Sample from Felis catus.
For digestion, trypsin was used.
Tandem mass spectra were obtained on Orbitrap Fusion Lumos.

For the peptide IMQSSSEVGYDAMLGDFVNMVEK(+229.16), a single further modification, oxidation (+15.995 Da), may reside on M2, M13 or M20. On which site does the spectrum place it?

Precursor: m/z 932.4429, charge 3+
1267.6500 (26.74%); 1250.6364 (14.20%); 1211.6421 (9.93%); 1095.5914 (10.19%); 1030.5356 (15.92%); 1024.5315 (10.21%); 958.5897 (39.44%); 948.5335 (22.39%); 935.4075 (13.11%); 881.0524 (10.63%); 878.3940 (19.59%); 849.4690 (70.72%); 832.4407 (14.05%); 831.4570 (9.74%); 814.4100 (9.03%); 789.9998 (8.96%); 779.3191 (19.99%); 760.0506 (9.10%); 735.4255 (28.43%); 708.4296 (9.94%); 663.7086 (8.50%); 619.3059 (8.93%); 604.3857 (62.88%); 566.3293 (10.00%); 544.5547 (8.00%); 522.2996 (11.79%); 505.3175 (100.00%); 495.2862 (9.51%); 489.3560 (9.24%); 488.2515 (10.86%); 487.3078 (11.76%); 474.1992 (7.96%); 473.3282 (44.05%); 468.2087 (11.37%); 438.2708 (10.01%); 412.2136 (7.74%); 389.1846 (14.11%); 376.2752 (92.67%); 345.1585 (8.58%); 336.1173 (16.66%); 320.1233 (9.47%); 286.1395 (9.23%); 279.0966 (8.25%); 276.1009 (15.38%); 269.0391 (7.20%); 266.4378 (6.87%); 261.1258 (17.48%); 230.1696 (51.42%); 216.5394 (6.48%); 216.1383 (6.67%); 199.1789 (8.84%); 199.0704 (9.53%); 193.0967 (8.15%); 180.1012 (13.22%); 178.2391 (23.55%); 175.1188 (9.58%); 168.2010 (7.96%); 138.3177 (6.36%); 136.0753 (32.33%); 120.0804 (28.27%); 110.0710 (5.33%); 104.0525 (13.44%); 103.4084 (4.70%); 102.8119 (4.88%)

The peptide is IM(+15.99)QSSSEVGYDAMLGDFVNMVEK(+229.16); the site is M2. Ion evidence (b2 at 261.1258, b7 at 779.3191 and b8 at 878.3940) fits M2, not M13. The fragment evidence, y4 at 735.4255, y5 at 849.4690 and y9 at 1267.6500, agrees with M2 but not with M20.

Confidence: 99%
Peak identities: 104.0525 = imm M, 120.0804 = imm F, 136.0753 = imm Y, 230.1696 = cleaved tag, 261.1258 = b2, 276.1009 = internal M(+15.99)Q, 279.0966 = internal YD, 286.1395 = internal EVG, 320.1233 = internal GDF, 336.1173 = internal GYD, 345.1585 = internal VNM, 376.2752 = y1, 389.1846 = b3, 474.1992 = internal NMVE, 487.3078 = y2-H2O, 505.3175 = y2, 604.3857 = y3, 735.4255 = y4, 779.3191 = b7, 831.4570 = y5-H2O, 832.4407 = y5-NH3, 849.4690 = y5, 878.3940 = b8, 935.4075 = b9, 948.5335 = y6, 1250.6364 = y9-NH3, 1267.6500 = y9